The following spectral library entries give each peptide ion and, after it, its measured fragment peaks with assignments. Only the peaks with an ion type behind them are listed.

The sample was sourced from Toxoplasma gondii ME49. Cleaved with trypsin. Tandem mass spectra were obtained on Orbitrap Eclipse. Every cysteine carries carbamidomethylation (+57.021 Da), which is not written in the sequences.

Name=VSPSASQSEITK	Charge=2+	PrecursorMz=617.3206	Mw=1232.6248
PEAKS
m_z=129.102; int=58; annotation=y1-H2O+
m_z=130.086; int=24; annotation=y1-NH3+
m_z=147.113; int=59; annotation=y1+
m_z=157.097; int=164; annotation=int. SP-CO
m_z=159.076; int=27; annotation=int. SA
m_z=159.113; int=78; annotation=a2+
m_z=167.081; int=22; annotation=int. SP-H2O
m_z=185.092; int=96; annotation=int. SP
m_z=187.108; int=76; annotation=b2+
m_z=216.098; int=38; annotation=int. SQ
m_z=238.119; int=41; annotation=int. PSA-H2O
m_z=248.161; int=54; annotation=y2+
m_z=256.130; int=28; annotation=int. PSA
m_z=343.163; int=26; annotation=int. SPSA
m_z=361.245; int=28; annotation=y3+
m_z=515.265; int=79; annotation=y10-H2O++
m_z=524.270; int=999; annotation=y10++
m_z=567.786; int=89; annotation=y11++
m_z=577.320; int=63; annotation=y5+
m_z=705.379; int=44; annotation=y6+
m_z=727.329; int=22; annotation=b8-NH3+
m_z=792.410; int=173; annotation=y7+
m_z=863.446; int=250; annotation=y8+
m_z=932.468; int=41; annotation=y9-H2O+
m_z=950.478; int=349; annotation=y9+
m_z=1047.530; int=252; annotation=y10+
Certainty: 99%

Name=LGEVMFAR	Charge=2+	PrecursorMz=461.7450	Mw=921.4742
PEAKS
m_z=86.096; int=999; annotation=immonium L/I
m_z=102.055; int=95; annotation=immonium E
m_z=120.081; int=160; annotation=immonium F
m_z=143.117; int=64; annotation=a2+
m_z=158.092; int=45; annotation=y1-NH3+
m_z=171.113; int=236; annotation=b2+
m_z=175.119; int=231; annotation=y1+
m_z=187.071; int=77; annotation=int. GE
m_z=229.127; int=39; annotation=y2-NH3+
m_z=231.117; int=43; annotation=int. VM
m_z=246.156; int=52; annotation=y2+
m_z=300.156; int=90; annotation=b3+
m_z=393.225; int=155; annotation=y3+
m_z=524.266; int=387; annotation=y4+
m_z=623.334; int=320; annotation=y5+
m_z=752.375; int=224; annotation=y6+
m_z=809.398; int=931; annotation=y7+
Certainty: 99%

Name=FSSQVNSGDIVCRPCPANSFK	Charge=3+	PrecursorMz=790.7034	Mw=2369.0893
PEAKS
m_z=120.081; int=209; annotation=immonium F
m_z=129.102; int=73; annotation=y1-H2O+
m_z=147.113; int=55; annotation=y1+
m_z=207.113; int=126; annotation=a2+
m_z=216.098; int=140; annotation=int. SQ
m_z=217.098; int=45; annotation=b2-H2O+
m_z=235.108; int=106; annotation=b2+
m_z=294.182; int=61; annotation=y2+
m_z=303.132; int=33; annotation=int. SSQ
m_z=304.129; int=48; annotation=b3-H2O+
m_z=374.131; int=42; annotation=int. NSGD
m_z=381.214; int=55; annotation=y3+
m_z=432.190; int=91; annotation=b4-H2O+
m_z=450.200; int=59; annotation=b4+
m_z=495.259; int=30; annotation=y4+
m_z=521.273; int=32; annotation=a5+
m_z=549.271; int=33; annotation=b5+
m_z=618.786; int=48; annotation=y10++
m_z=663.346; int=84; annotation=y6+
m_z=668.320; int=65; annotation=y11++
m_z=724.863; int=177; annotation=y12++
m_z=782.381; int=55; annotation=y13++
m_z=810.887; int=258; annotation=y14++
m_z=854.404; int=353; annotation=y15++
m_z=894.405; int=30; annotation=b16-NH3++
m_z=902.420; int=101; annotation=y8-H2O+
m_z=902.913; int=173; annotation=b16++
m_z=911.425; int=999; annotation=y16++
m_z=920.431; int=84; annotation=y8+
m_z=952.447; int=105; annotation=y17-NH3++
m_z=960.959; int=557; annotation=y17++
m_z=1016.473; int=94; annotation=y18-NH3++
m_z=1024.985; int=79; annotation=y18++
m_z=1059.991; int=36; annotation=y19-NH3++
m_z=1068.504; int=204; annotation=y19++
m_z=1076.541; int=34; annotation=y9+
m_z=1112.022; int=123; annotation=y20++
m_z=1219.539; int=30; annotation=y10-NH3+
m_z=1236.567; int=75; annotation=y10+
m_z=1335.630; int=82; annotation=y11+
Certainty: 99%

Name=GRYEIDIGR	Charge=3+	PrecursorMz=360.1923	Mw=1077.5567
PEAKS
m_z=84.044; int=92; annotation=immonium E-H2O
m_z=86.096; int=999; annotation=immonium L/I
m_z=88.039; int=46; annotation=immonium D
m_z=102.055; int=61; annotation=immonium E
m_z=112.086; int=55; annotation=immonium R-NH3
m_z=136.076; int=219; annotation=immonium Y
m_z=143.118; int=25; annotation=int. IG-CO
m_z=158.092; int=163; annotation=y1-NH3+
m_z=171.113; int=27; annotation=int. IG
m_z=175.119; int=371; annotation=y1+
m_z=197.103; int=257; annotation=b2-NH3+
m_z=201.124; int=167; annotation=int. ID-CO
m_z=214.130; int=236; annotation=b2+
m_z=215.114; int=167; annotation=y2-NH3+
m_z=229.118; int=43; annotation=int. ID
m_z=232.141; int=404; annotation=y2+
m_z=265.118; int=24; annotation=int. YE-CO
m_z=293.112; int=31; annotation=int. YE
m_z=345.225; int=493; annotation=y3+
m_z=349.199; int=91; annotation=a3+
m_z=377.193; int=113; annotation=b3+
m_z=442.242; int=60; annotation=y4-H2O+
m_z=443.222; int=36; annotation=y4-NH3+
m_z=460.251; int=456; annotation=y4+
m_z=478.241; int=448; annotation=a4+
m_z=506.236; int=664; annotation=b4+
m_z=591.322; int=37; annotation=a5+
m_z=619.320; int=46; annotation=b5+
m_z=734.344; int=112; annotation=b6+
Certainty: 99%

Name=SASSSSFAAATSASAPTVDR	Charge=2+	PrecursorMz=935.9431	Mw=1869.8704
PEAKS
m_z=120.080; int=51; annotation=immonium F
m_z=131.081; int=39; annotation=a2+
m_z=157.060; int=42; annotation=int. SS-H2O
m_z=158.092; int=36; annotation=y1-NH3+
m_z=159.076; int=114; annotation=b2+
m_z=175.071; int=48; annotation=int. SS
m_z=175.119; int=314; annotation=y1+
m_z=228.098; int=94; annotation=b3-H2O+
m_z=246.108; int=65; annotation=b3+
m_z=290.148; int=73; annotation=y2+
m_z=306.146; int=40; annotation=int. SFA
m_z=315.130; int=84; annotation=b4-H2O+
m_z=402.160; int=44; annotation=b5-H2O+
m_z=413.202; int=41; annotation=int. PTVD
m_z=570.289; int=170; annotation=y5-NH3+
m_z=587.315; int=439; annotation=y5+
m_z=636.263; int=68; annotation=b7-H2O+
m_z=658.353; int=183; annotation=y6+
m_z=707.301; int=61; annotation=b8-H2O+
m_z=745.385; int=303; annotation=y7+
m_z=778.338; int=57; annotation=b9-H2O+
m_z=816.420; int=284; annotation=y8+
m_z=903.453; int=549; annotation=y9+
m_z=986.489; int=56; annotation=y10-H2O+
m_z=1004.500; int=810; annotation=y10+
m_z=1057.532; int=88; annotation=y11-H2O+
m_z=1075.537; int=907; annotation=y11+
m_z=1128.566; int=67; annotation=y12-H2O+
m_z=1146.576; int=999; annotation=y12+
m_z=1199.609; int=75; annotation=y13-H2O+
m_z=1217.613; int=821; annotation=y13+
m_z=1364.680; int=391; annotation=y14+
m_z=1451.713; int=236; annotation=y15+
m_z=1538.742; int=106; annotation=y16+
Certainty: 99%